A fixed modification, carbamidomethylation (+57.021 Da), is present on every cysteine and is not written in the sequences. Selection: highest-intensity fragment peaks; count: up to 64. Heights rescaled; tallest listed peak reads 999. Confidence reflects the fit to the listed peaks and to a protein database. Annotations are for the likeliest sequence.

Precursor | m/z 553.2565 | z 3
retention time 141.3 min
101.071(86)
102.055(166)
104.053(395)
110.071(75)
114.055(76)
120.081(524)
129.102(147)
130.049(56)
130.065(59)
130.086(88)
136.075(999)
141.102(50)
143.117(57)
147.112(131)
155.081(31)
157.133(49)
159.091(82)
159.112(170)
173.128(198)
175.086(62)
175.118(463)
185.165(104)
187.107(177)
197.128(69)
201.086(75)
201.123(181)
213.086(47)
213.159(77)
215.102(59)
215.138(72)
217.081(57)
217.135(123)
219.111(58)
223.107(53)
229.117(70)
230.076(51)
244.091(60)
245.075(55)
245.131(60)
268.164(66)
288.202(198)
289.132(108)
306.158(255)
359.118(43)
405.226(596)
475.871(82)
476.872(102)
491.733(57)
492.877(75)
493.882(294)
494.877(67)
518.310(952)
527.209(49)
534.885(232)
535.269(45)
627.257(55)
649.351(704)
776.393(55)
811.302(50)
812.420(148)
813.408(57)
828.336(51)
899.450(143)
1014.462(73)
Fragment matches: 175.118 is y1 +R | 306.158 is y2 +M | 405.226 is y3 +V | 518.310 is y4 +L | 649.351 is y5 +M | 812.420 is y6 +Y | 899.450 is y7 +S | 1014.462 is y8 +D | 187.107 is b2 +VS | 289.132 is y2-NH3 | 268.164 is b3-H2O | 627.257 is b6-NH3 | 828.336 is b8-H2O | 159.112 is a2 | 185.165 is LV-CO internal | 213.159 is LV internal | 215.102 is VD internal | 217.081 is ED-CO internal | 217.135 is ML-CO internal | 230.076 is DN internal | 244.091 is NE internal | 245.075 is ED internal | 245.131 is ML internal | 359.118 is DNE internal | 102.055 is immonium E | 104.053 is immonium M | 136.075 is immonium Y
Putative IDs:
* VSVDNEDSYMLVMR	secure
Modified residues: none | Formula: C69H112N18O25S2 | Calculated mass: 1656.7487 Da | Explained intensity: 62% | Bond coverage: 9 of 13 | Measured neutral mass: 1656.748 Da | Residues the ladder does not order: V1-S2, V3-E6

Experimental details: The sample was prepared from Homo sapiens. The proteins had been digested by trypsin. Fragmentation was done with HCD.